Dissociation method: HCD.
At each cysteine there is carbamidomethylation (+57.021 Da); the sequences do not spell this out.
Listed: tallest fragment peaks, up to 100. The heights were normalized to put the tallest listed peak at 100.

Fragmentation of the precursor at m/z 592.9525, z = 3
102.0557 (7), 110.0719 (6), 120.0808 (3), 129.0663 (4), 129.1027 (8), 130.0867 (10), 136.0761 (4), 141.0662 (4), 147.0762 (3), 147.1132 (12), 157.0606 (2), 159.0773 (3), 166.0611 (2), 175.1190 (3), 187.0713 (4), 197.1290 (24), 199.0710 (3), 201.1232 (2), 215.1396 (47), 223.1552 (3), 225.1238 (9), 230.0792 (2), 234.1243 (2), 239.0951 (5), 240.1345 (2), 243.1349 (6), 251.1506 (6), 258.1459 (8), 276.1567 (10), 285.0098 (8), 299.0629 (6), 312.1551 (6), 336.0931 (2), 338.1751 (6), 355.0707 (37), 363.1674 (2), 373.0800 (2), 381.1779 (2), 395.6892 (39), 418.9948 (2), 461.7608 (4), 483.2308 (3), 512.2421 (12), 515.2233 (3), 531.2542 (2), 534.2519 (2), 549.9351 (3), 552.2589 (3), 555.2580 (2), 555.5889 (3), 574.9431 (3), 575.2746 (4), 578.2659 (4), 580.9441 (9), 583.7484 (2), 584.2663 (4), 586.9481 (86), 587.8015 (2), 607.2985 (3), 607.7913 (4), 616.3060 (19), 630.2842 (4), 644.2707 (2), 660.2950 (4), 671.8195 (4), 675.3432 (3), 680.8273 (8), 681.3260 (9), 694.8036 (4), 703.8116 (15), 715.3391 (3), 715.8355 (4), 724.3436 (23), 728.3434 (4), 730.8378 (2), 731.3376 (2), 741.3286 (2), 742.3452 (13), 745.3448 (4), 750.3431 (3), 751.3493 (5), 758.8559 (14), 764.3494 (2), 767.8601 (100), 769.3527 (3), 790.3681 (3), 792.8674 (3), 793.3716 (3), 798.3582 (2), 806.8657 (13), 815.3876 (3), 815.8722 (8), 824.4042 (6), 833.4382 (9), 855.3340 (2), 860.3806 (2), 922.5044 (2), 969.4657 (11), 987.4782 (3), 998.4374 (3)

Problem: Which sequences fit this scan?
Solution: ELSSEGIRDDRNEEK - 99%

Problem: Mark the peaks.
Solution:
  102.0557 a1
  129.1027 y1-H2O
  130.0867 y1-NH3
  147.1132 y1
  159.0773 int EG-CO
  187.0713 int EG
  201.1232 int LS
  215.1396 a2
  225.1238 b2-H2O
  243.1349 b2
  258.1459 y2-H2O
  276.1567 y2
  312.1551 b3-H2O
  338.1751 y5++
  395.6892 y6++
  483.2308 y12+++
  512.2421 y13+++
  515.2233 int DRNE
  531.2542 y8++
  549.9351 y14+++
  586.9481 parent-H2O+++
  587.8015 y9++
  607.2985 y10-H2O++
  607.7913 y10-NH3++
  616.3060 y10++
  671.8195 y11-H2O++
  675.3432 y5
  680.8273 y11++
  681.3260 y11++ M+1
  715.3391 y12-H2O++
  715.8355 y12-NH3++
  724.3436 y12++
  742.3452 b13-H2O++
  751.3493 b13++
  758.8559 y13-H2O++
  767.8601 y13++
  790.3681 y6
  806.8657 b14-H2O++
  815.8722 b14++
  824.4042 y14++
  969.4657 b9-H2O
  987.4782 b9